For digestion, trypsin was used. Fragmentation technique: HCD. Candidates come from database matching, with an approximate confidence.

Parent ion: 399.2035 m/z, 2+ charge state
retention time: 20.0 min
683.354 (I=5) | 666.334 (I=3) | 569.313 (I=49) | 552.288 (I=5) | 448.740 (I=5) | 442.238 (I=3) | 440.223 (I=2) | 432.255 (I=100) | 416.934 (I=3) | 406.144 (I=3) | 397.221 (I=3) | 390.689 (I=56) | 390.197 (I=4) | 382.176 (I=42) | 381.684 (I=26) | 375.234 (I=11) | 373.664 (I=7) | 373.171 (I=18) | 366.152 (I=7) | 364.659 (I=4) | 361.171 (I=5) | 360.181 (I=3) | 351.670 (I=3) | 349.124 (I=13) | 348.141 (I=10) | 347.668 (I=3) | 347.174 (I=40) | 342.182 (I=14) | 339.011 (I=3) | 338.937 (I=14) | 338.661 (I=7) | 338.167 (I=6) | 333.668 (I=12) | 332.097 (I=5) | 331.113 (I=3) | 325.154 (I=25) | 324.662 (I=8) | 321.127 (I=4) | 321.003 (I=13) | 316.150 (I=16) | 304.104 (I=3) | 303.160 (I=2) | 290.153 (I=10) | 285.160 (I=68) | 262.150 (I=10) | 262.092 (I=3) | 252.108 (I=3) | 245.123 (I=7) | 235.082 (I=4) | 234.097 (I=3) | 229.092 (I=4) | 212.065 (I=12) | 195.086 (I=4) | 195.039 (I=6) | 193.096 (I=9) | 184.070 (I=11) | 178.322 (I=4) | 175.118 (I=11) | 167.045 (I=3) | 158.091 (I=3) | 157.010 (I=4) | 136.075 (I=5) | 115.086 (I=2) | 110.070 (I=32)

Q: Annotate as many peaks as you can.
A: y1 = 175.118, y2 = 262.150, y3 = 375.234, y4 = 432.255, y5 = 569.313, y5^2 = 285.160, y6 = 683.354, y6^2 = 342.182, b2 = 229.092, b3 = 366.152, y1-NH3 = 158.091, y2-NH3 = 245.123, y5-NH3 = 552.288, y6-NH3 = 666.334, y6-NH3^2 = 333.668, b2-NH3 = 212.065, b3-H2O = 348.141, b3-NH3 = 349.124, b4-NH3 = 406.144, parent-H2O^2 = 390.197, parent-NH3^2 = 390.689, internal-HG = 195.086, internal-NH = 252.108, immonium H = 110.070

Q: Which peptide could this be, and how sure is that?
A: {"NNHGLSR": "secure"}

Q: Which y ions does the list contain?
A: y1, y2, y3, y4, y5 and y6.

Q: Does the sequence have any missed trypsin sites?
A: It has none.

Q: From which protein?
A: BY PROTMAP: gi|472587851|gb|EMS25347.1| aryl-alcohol dehydrogenase [Rhodosporidium toruloides NP11] gi|647401647|emb|CDR48029.1| RHTO0S15e05204g1_1 [Rhodosporidium toruloides] (FGENESH: predicted gene_7.325, A0A0K3CEC9, Rhodotorula toruloides), residues 126 to 132; it is shared, with other genes numbering 3.